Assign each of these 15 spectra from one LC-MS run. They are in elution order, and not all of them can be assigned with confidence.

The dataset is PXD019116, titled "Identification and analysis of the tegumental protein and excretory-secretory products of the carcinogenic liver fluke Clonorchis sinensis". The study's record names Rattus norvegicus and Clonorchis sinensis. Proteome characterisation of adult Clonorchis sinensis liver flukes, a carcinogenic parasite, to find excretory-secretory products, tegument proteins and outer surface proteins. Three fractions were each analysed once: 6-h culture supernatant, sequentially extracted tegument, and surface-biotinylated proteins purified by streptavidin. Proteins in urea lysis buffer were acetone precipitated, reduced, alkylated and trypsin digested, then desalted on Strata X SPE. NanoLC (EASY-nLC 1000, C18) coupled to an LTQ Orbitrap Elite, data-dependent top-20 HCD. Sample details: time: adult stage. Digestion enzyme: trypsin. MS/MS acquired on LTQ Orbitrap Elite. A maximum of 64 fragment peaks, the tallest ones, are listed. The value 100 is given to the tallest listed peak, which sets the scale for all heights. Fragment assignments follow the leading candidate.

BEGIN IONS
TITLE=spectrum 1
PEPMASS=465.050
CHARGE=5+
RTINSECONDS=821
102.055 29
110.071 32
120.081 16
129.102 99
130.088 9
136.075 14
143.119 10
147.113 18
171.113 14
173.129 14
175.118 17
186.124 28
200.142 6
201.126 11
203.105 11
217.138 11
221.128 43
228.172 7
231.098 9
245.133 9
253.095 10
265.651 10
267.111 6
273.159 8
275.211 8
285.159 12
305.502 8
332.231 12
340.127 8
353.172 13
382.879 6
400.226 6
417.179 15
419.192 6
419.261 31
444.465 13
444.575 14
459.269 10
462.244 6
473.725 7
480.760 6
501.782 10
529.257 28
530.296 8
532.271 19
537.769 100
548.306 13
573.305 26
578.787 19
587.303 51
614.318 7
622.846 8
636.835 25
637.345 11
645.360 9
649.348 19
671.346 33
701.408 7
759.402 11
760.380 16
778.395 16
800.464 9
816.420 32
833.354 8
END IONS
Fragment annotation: {"y1": 147.113, "y2": 275.211, "y3": 332.231, "y4": 419.261, "y5": 548.306, "y6": 649.348, "y7": 778.395, "b9^2": 537.769, "b10^2": 587.303, "b11^2": 636.835, "y1-H2O": 129.102, "y1-NH3": 130.088, "y4-H2O^2": 201.126, "y5-H2O": 530.296, "y5-H2O^2": 265.651, "y7-H2O": 760.380, "y9-H2O^2": 480.760, "b9-NH3^2": 529.257, "b10-NH3^2": 578.787, "int SHD": 340.127, "imm. E": 102.055, "imm. H": 110.071}
Sequence: KLHENLSHDVVATVETESGKK - 0.99

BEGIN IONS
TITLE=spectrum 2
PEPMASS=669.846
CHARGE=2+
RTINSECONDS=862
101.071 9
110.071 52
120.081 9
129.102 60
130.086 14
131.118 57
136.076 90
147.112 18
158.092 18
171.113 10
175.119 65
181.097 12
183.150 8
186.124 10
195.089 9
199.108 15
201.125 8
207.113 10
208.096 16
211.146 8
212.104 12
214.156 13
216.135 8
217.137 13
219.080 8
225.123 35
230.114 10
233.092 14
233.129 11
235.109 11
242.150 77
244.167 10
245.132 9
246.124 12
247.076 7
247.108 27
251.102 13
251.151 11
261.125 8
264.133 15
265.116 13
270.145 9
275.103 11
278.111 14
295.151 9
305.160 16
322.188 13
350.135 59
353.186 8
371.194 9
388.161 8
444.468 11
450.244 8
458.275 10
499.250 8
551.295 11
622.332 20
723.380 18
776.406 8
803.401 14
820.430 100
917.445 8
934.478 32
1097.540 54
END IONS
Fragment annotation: {"y1": 175.119, "y2": 322.188, "y3": 450.244, "y4": 551.295, "y5": 622.332, "y6": 723.380, "y7": 820.430, "y8": 934.478, "y9": 1097.540, "b2": 242.150, "y1-NH3": 158.092, "y2-NH3": 305.160, "y6-H2O^2": 353.186, "y7-NH3": 803.401, "y8-NH3": 917.445, "b2-NH3": 225.123, "a2": 214.156, "int PT-CO": 171.113, "int PT-H2O": 181.097, "int PT": 199.108, "int NP": 212.104, "int TQ": 230.114, "int PTA": 270.145, "int PTAT": 371.194, "int PTATQ": 499.250, "imm. Q": 101.071, "imm. F": 120.081, "imm. Y": 136.076}
Sequence: IQYNPTATQFR - 0.99

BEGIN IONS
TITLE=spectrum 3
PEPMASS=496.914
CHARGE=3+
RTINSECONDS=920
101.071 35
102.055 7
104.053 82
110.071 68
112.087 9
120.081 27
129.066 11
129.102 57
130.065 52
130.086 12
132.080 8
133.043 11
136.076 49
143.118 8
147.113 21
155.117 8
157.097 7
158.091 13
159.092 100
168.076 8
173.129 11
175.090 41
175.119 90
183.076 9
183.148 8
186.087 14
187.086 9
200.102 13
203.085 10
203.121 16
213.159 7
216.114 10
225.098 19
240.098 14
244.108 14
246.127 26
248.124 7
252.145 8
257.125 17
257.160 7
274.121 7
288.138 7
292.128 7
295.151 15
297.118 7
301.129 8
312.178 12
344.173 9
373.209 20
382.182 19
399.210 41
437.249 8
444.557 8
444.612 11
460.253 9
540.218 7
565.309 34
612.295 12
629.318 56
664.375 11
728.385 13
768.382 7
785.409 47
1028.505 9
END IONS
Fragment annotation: {"y1": 175.119, "y3": 437.249, "y5": 565.309, "y6": 664.375, "y10^2": 612.295, "y1-NH3": 158.091, "y2-NH3": 257.160, "int GAY": 292.128, "imm. E": 102.055, "imm. H": 110.071, "imm. R-NH3": 112.087, "imm. Y": 136.076, "imm. W": 159.092}
Sequence: HKEDWEVGAYVR - 0.90

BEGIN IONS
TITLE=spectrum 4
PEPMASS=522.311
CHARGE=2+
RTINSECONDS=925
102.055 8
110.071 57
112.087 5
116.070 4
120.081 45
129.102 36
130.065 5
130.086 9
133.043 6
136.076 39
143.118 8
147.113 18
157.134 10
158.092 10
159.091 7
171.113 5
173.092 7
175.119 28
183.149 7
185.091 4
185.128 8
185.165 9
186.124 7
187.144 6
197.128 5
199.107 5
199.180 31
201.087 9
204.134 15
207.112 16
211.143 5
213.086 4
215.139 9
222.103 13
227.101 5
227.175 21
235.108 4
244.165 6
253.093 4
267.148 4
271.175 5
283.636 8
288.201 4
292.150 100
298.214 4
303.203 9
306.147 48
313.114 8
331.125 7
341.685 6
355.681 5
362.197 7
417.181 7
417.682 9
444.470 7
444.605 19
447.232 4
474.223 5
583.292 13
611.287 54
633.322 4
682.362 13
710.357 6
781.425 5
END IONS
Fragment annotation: {"y1": 147.113, "y2": 204.134, "y3": 303.203, "y7": 633.322, "b2": 227.175, "b3": 298.214, "y1-H2O": 129.102, "y1-NH3": 130.086, "y2-H2O": 186.124, "a2": 199.180}
Sequence: LLALGDSAVGK - 0.90

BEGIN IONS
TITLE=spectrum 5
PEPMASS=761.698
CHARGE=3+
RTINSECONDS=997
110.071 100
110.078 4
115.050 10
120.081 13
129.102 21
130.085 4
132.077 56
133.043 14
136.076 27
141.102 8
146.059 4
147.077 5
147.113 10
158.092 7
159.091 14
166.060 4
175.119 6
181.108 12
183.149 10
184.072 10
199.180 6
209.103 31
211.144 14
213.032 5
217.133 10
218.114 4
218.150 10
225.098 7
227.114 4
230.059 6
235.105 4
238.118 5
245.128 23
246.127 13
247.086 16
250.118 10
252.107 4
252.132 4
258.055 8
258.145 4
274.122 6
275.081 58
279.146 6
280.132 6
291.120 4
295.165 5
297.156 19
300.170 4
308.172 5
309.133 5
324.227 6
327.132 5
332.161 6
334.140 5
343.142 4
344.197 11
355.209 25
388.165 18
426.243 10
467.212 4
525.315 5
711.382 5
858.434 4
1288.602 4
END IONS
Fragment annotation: {"y1": 147.113, "y2": 218.150, "y3": 355.209, "y4": 426.243, "y5": 525.315, "y7": 711.382, "b2": 275.081, "b3": 388.165, "y1-H2O": 129.102, "y1-NH3": 130.085, "b2-NH3": 258.055, "a2": 247.086, "int VAH": 308.172, "int GNH": 309.133, "int FAD": 334.140, "imm. H": 110.071, "imm. F": 120.081, "imm. C(cam)": 133.043, "imm. W": 159.091}
Sequence: NC(+57.02)IIWGNHSNTQFADVAHAK - 0.90

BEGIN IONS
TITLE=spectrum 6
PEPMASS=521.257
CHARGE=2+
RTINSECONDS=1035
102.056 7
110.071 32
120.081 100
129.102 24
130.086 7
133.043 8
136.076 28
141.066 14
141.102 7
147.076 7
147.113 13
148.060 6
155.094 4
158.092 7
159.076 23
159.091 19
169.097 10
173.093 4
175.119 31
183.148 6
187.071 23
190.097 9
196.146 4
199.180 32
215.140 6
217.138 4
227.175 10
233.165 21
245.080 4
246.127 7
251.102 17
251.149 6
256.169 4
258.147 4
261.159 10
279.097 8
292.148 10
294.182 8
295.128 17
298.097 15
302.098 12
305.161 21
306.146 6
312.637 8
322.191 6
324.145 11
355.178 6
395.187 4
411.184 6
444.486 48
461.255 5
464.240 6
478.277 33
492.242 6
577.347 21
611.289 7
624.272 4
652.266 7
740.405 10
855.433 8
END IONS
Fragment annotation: {"y1": 175.119, "y2": 322.191, "y4": 478.277, "y5": 577.347, "y6": 740.405, "y7": 855.433, "b2": 187.071, "b3": 302.098, "y1-NH3": 158.092, "y2-NH3": 305.161, "y4-NH3": 461.255, "a2": 159.076, "int DY-CO": 251.102, "int DY": 279.097, "imm. E": 102.056, "imm. F": 120.081, "imm. Y": 136.076}
Sequence: GEDYVGVFR - 0.99

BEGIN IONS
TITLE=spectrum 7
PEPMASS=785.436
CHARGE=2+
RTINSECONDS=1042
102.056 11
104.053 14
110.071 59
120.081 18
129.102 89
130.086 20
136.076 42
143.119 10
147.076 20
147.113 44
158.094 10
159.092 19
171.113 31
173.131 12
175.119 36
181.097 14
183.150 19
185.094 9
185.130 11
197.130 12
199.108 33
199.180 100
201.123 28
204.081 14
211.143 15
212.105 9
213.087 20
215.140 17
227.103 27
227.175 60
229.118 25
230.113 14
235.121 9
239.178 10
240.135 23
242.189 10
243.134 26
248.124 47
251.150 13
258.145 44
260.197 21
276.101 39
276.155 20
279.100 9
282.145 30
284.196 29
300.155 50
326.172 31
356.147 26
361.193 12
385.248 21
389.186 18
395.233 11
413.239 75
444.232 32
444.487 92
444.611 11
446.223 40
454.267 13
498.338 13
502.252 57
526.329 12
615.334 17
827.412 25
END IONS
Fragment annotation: {"y1": 147.113, "y2": 276.155, "y4": 502.252, "y5": 615.334, "y7": 827.412, "b2": 227.175, "y1-H2O": 129.102, "y1-NH3": 130.086, "y2-H2O": 258.145, "a2": 199.180, "int SGM": 276.101, "int PDL": 326.172, "int PEE": 356.147, "int ISGM": 389.186, "int IKPD": 454.267, "imm. E": 102.056, "imm. M": 104.053}
Sequence: IISGMIKPDLPEEK - 0.90

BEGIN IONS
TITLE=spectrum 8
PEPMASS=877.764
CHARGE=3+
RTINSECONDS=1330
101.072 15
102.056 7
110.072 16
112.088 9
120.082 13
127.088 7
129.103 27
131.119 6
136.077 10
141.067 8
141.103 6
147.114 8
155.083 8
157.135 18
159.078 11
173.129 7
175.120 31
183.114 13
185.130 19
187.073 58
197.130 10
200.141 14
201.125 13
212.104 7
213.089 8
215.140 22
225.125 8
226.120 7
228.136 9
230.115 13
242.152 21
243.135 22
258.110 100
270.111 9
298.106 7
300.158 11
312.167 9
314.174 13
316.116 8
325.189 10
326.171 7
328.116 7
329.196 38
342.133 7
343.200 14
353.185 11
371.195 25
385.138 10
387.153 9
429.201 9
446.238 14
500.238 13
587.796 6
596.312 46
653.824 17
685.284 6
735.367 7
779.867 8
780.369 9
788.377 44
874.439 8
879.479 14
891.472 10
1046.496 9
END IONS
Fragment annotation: {"y1": 175.120, "y3": 329.196, "y7": 891.472, "y7^2": 446.238, "y10^2": 596.312, "y11^2": 653.824, "y14^2": 788.377, "b2": 187.073, "b3": 258.110, "b4": 371.195, "b5": 500.238, "y3-NH3": 312.167, "y7-NH3": 874.439, "y9-NH3": 1046.496, "y10-NH3^2": 587.796, "y14-NH3^2": 779.867, "b4-H2O": 353.185, "a2": 159.078, "a3": 230.115, "a4": 343.200, "int GP-CO": 127.088, "int GP": 155.083, "int AL-CO": 157.135, "int VT-CO": 173.129, "int VT-H2O": 183.114, "int AL": 185.130, "int QV-CO": 200.141, "int VT": 201.125, "int PD": 213.089, "int LE-CO": 215.140, "int LE-H2O": 225.125, "int QV": 228.136, "int IQ": 242.152, "int LE": 243.135, "int DGP": 270.111, "int DAL": 300.158, "int ALE": 314.174, "int PDD": 328.116, "int DGPD": 385.138, "int DALE": 429.201, "imm. Q": 101.072, "imm. E": 102.056, "imm. R-NH3": 112.088, "imm. F": 120.082, "y14-NH3^2+i": 780.369}
Sequence: ADALEIQVTDGPDDKGDMFQRPGR - 0.90

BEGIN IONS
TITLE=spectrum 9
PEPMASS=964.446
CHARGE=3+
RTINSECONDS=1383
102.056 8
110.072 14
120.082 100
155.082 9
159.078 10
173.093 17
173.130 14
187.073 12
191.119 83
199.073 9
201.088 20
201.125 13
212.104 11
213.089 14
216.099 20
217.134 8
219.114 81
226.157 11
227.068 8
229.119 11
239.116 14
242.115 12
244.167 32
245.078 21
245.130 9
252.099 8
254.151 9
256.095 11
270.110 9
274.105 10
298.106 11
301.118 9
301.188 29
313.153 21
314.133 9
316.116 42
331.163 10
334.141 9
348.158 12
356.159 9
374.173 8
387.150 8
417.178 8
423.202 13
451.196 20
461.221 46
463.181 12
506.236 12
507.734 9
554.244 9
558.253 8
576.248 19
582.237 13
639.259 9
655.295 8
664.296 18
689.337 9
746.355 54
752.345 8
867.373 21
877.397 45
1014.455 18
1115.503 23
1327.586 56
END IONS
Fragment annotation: {"y2": 244.167, "y3": 301.188, "y4": 461.221, "y5": 576.248, "y6": 689.337, "y7": 746.355, "y8": 877.397, "y9": 1014.455, "y9^2": 507.734, "y10": 1115.503, "y10^2": 558.253, "y12": 1327.586, "y12^2": 664.296, "b2": 219.114, "b3": 348.158, "b4": 463.181, "y2-H2O": 226.157, "y12-H2O^2": 655.295, "a2": 191.119, "int GP": 155.082, "int TG": 159.078, "int TA": 173.093, "int TV-CO": 173.130, "int DA": 187.073, "int AE": 201.088, "int TV": 201.125, "int PD": 213.089, "int NT": 216.099, "int ED-H2O": 227.068, "int VE": 229.119, "int TH": 239.116, "int ED": 245.078, "int ESG-H2O": 256.095, "int ESG": 274.105, "int AED-H2O": 298.106, "int DAN": 301.118, "int AED": 316.116, "int TGTA": 331.163, "int PDTH": 451.196, "int PDTHM": 582.237, "int PDTHMG": 639.259, "imm. E": 102.056, "imm. H": 110.072, "imm. F": 120.082}
Sequence: FAEDANTGTATVESGIPDTHMGLDC(+57.02)GPK - 0.90

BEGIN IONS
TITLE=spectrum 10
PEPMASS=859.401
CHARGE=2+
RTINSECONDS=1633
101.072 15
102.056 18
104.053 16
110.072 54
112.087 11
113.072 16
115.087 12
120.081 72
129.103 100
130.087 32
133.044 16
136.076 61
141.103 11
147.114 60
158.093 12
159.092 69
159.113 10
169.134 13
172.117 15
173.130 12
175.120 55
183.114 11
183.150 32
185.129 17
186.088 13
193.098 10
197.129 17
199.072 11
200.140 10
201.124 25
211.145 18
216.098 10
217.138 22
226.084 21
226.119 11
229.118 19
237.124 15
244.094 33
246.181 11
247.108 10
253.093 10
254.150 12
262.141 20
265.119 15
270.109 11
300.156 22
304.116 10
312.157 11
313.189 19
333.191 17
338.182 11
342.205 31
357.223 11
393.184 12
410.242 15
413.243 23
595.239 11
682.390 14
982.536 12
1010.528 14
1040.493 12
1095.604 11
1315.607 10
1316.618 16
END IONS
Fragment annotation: {"y1": 175.120, "y8": 1040.493, "b2": 244.094, "y1-NH3": 158.093, "b2-H2O": 226.084, "a1": 102.056, "a2": 216.098, "imm. Q": 101.072, "imm. R-NH3": 112.087, "imm. Y": 136.076, "imm. W": 159.092}
Sequence: ENISAYSAYWEQTR - 0.50 or another sequence or form - 0.50

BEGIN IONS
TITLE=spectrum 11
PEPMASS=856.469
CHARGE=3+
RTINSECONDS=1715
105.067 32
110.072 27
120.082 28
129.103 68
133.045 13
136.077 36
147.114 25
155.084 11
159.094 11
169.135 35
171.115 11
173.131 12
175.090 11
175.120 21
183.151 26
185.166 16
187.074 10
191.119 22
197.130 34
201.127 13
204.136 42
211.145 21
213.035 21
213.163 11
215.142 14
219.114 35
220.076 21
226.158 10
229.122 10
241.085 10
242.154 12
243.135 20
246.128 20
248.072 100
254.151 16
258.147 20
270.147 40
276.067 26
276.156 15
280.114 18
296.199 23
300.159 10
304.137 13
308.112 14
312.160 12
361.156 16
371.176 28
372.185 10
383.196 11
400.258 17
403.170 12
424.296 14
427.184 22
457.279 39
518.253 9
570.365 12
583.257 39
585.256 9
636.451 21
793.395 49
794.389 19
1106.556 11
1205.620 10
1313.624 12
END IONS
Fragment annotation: {"y1": 147.114, "y2": 204.136, "y4": 400.258, "y5": 457.279, "y6": 570.365, "y10": 1106.556, "b2": 213.163, "b6": 636.451, "y1-H2O": 129.103, "b4-NH3^2": 211.145, "a2": 185.166, "imm. Y": 136.077}
Sequence: VLKPVVPVDDASIQYEEDIGPVGK - 0.90

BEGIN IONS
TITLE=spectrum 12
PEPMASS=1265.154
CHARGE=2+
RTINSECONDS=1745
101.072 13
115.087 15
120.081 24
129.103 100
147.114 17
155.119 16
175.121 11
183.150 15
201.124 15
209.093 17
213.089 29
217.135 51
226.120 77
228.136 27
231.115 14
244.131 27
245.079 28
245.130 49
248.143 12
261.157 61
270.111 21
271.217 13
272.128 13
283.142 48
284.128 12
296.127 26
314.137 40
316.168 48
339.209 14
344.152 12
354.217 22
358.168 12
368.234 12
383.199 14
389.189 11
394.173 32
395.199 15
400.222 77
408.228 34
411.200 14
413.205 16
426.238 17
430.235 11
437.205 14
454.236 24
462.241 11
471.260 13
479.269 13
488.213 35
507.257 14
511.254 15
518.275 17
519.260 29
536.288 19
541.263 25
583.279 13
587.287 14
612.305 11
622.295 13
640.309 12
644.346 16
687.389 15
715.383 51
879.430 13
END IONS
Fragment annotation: {"y1": 147.114, "y2": 261.157, "y3": 408.228, "y4": 536.288, "y7": 879.430, "b4": 400.222, "b6": 644.346, "b7": 715.383, "y1-H2O": 129.103, "y2-NH3": 244.131, "y4-H2O": 518.275, "y4-NH3": 519.260, "b4-NH3": 383.199, "b5-H2O": 479.269, "a7": 687.389, "int GDP": 270.111, "int VGD": 272.128, "int QGP": 283.142, "int APD": 284.128, "int PDT-H2O": 296.127, "int PDT": 314.137, "int PFA": 316.168, "int QGPQ": 411.200, "int PDTV": 413.205, "int PQID": 454.236, "int PDTVQ": 541.263, "int PQIDE": 583.279, "imm. Q": 101.072, "imm. F": 120.081}
Sequence: KVGDPFAPDTVQGPQIDEVQFNK - 0.90

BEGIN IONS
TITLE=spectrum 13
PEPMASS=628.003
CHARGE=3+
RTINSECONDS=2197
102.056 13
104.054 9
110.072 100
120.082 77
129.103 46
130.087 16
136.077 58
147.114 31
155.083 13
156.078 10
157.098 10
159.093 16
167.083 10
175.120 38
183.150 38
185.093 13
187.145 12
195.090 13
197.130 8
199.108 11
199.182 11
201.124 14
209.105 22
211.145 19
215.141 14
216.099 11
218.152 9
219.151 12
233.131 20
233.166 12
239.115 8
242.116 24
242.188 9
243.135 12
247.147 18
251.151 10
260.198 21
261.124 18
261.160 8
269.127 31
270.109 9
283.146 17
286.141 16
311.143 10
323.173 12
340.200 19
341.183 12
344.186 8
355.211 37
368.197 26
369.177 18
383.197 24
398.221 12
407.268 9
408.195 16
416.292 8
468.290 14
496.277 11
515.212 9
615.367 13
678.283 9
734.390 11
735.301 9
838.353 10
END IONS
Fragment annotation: {"y1": 147.114, "y2": 218.152, "y3": 355.211, "y5": 615.367, "b3": 242.116, "y1-H2O": 129.103, "y1-NH3": 130.087, "y2-NH3": 201.124, "int TGG": 216.099, "int LGD": 286.141, "int PLGD": 383.197, "int FIH": 398.221, "int PLGDL": 496.277, "int PSTGGD": 515.212, "imm. H": 110.072, "imm. F": 120.082}
Sequence: SGPLGDLPSTGGDIFIHAK - 0.90

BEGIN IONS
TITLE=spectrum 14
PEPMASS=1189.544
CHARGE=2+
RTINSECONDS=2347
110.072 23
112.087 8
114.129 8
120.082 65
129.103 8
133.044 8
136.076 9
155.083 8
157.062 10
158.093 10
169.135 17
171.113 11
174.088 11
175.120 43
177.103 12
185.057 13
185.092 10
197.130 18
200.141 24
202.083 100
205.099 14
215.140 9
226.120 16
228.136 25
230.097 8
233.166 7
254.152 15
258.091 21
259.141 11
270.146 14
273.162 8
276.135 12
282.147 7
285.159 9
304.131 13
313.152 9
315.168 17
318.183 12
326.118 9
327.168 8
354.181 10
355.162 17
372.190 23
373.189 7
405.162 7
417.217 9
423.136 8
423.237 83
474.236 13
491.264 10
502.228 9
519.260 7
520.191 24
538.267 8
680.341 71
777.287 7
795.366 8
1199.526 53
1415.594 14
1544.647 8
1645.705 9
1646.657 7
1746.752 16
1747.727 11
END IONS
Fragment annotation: {"y1": 175.120, "y3": 423.237, "y4": 538.267, "y6": 680.341, "y7": 795.366, "y10": 1199.526, "y12": 1415.594, "y13": 1544.647, "y14": 1645.705, "y15": 1746.752, "b2": 202.083, "b3": 315.168, "b4": 372.190, "b5": 519.260, "y1-NH3": 158.093, "y2-NH3": 259.141, "b2-NH3": 185.057, "b4-H2O": 354.181, "b4-NH3": 355.162, "b5-NH3": 502.228, "a2": 174.088, "a5": 491.264, "int IG": 171.113, "int GF-CO": 177.103, "int IT-H2O": 197.130, "int NI-CO": 200.141, "int GF": 205.099, "int IT": 215.140, "int NI": 228.136, "int PC(+57.02)-CO": 230.097, "int PC(+57.02)": 258.091, "int NIG": 285.159, "int IGF": 318.183, "int PC(+57.02)F": 405.162, "int C(+57.02)FD": 423.136, "int PC(+57.02)FD": 520.191, "imm. R-NH3": 112.087, "imm. F": 120.082, "imm. C(cam)": 133.044}
Sequence: SNIGFITTESEPC(+57.02)FDAADFTR - 0.99

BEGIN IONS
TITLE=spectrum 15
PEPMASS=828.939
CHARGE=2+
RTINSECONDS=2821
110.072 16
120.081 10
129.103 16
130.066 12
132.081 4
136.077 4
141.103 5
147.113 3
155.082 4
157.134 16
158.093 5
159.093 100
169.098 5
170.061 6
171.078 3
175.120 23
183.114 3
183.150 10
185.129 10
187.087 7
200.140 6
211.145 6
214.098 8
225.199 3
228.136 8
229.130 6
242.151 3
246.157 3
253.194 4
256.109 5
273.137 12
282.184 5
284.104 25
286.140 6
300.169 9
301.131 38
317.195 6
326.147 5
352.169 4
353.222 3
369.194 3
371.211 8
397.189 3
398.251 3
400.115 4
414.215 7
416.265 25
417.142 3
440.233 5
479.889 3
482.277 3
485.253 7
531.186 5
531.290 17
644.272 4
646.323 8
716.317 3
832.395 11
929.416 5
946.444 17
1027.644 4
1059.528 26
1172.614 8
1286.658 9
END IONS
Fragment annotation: {"y1": 175.120, "y2": 246.157, "y3": 317.195, "y4": 416.265, "y5": 531.290, "y6": 646.323, "y7": 832.395, "y8": 946.444, "y9": 1059.528, "y10": 1172.614, "y11": 1286.658, "b2": 185.129, "b3": 371.211, "b4": 485.253, "y1-NH3": 158.093, "y2-NH3": 229.130, "y3-NH3": 300.169, "y4-H2O": 398.251, "y8-NH3": 929.416, "a2": 157.134, "int NI-CO": 200.140, "int NI": 228.136, "int VAA": 242.151, "int WN-CO": 273.137, "int DVA": 286.140, "int WN": 301.131, "int IWN": 414.215, "int WDD": 417.142, "int NWDD": 531.186, "imm. W": 159.093}
Sequence: AIWNIINWDDVAAR - 0.99